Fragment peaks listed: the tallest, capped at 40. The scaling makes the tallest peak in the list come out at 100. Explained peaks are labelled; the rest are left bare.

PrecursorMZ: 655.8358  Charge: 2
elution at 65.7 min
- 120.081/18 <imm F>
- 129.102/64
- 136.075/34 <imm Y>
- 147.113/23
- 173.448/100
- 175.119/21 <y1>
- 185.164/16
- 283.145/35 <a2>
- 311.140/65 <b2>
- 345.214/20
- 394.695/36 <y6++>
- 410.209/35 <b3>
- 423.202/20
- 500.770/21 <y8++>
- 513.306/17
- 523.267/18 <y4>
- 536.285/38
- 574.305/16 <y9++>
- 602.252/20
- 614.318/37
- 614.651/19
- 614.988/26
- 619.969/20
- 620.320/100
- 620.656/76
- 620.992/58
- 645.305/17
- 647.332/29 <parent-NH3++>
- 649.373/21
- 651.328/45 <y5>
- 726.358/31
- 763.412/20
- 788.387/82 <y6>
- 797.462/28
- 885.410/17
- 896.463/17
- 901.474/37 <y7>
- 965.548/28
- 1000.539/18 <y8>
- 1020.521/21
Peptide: YFVIHQANYR
Estimated probability: 50%
Other contenders: YFVLHQANYR - 50%
These differ only by I and L, which have the same mass.
Neutral mass: 1309.657 Da

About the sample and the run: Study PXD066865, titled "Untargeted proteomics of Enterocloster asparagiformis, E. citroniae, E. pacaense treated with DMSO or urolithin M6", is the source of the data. Recorded for this sample: material: cell lysate; treatment: vehicle (DMSO); time: 4 h. The digest was prepared with trypsin. The spectra were recorded on Orbitrap Fusion.